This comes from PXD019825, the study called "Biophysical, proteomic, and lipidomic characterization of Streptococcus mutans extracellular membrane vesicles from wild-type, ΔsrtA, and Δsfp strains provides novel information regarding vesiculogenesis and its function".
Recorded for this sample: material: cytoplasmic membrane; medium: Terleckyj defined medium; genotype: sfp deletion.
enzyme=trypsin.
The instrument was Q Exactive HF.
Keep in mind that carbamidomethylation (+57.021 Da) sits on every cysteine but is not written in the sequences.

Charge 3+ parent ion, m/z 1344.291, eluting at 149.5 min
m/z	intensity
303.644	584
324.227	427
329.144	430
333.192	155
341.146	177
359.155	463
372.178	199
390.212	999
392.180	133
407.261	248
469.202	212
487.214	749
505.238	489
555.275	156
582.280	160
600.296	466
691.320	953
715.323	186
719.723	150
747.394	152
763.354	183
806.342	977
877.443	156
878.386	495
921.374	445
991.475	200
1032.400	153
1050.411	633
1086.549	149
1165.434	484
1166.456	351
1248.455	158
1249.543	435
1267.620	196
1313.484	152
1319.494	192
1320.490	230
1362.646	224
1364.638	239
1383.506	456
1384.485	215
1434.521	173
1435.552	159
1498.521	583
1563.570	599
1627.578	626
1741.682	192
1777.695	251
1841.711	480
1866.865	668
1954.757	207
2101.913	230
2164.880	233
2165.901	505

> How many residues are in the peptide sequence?
34 amino acid residues.

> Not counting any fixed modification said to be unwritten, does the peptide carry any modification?
Yes, the following: oxidation on M25 and deamidation on N28.

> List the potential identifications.
SAAEQIDYIEELVNKYPIITIEDAM(ox)DEN(deam)DWDGWK [0.99]

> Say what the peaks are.
324.227 internal PII
329.144 internal AEQ
333.192 y2
341.146 b4-H2O
359.155 b4
390.212 y3
392.180 internal IDY
469.202 b5-H2O
487.214 b5
505.238 y4
582.280 b6-H2O
600.296 b6
691.320 y5
715.323 b7
806.342 y6
878.386 b8
921.374 y7
991.475 b9
1032.400 y8-H2O
1050.411 y8
1086.549 b19-H2O^2
1165.434 y9
1249.543 b11
1362.646 b12
1383.506 y11
1498.521 y12
1627.578 y13
1841.711 y15